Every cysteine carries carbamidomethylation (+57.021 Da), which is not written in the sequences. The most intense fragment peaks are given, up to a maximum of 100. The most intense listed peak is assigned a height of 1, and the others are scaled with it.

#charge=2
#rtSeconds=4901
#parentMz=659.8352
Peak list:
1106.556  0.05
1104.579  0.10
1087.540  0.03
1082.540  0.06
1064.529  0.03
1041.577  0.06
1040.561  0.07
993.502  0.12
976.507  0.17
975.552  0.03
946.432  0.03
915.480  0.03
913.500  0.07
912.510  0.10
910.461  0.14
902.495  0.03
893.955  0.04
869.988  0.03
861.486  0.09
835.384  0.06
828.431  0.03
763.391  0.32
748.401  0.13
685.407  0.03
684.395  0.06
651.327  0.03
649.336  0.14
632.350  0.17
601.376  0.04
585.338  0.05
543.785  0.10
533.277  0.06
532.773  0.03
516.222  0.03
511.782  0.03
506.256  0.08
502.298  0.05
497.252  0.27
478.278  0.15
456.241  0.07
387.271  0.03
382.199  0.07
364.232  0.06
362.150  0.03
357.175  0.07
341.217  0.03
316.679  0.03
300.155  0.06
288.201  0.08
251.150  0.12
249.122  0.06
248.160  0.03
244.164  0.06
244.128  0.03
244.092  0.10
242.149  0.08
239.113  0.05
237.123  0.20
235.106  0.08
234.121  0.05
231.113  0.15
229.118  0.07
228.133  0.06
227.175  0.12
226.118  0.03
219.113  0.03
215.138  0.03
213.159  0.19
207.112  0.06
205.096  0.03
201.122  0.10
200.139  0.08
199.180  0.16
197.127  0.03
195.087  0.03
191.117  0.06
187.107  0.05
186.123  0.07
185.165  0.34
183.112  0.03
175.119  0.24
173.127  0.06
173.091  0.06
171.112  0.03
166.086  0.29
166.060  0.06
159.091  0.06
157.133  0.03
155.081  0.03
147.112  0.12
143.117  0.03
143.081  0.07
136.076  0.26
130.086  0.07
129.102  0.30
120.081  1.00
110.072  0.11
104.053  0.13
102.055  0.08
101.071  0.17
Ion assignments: 166.086 = y1+ +F, 237.123 = y2+ +A, 251.150 = b2+ +IH, 364.232 = b3+ +I, 478.278 = b4+ +N, 632.350 = b6+ +PG, 316.679 = b6++, 763.391 = b7+ +M, 382.199 = b7++, 910.461 = b8+ +F, 506.256 = b9++ +T, 1082.540 = b10+ +A, 219.113 = y2-H2O+, 993.502 = b9-H2O+, 497.252 = b9-H2O++, 1064.529 = b10-H2O+, 532.773 = b10-H2O++, 226.118 = internal TAA-H2O, 244.128 = internal TAA, 104.053 = imm M, 110.072 = imm H, 120.081 = imm F
Potential peptides:
1) IHINPGMFTAAF | confident
Mods: none | Chemical formula: C62H91N15O15S | Precursor error: +1.4 ppm | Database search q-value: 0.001 | Neutral mass: 1317.656 Da | Termini: one end was not made by the enzyme

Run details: The material is from Nasonia vitripennis. Enzyme used for proteolysis: trypsin. The experiment used Q Exactive HF as its mass spectrometer.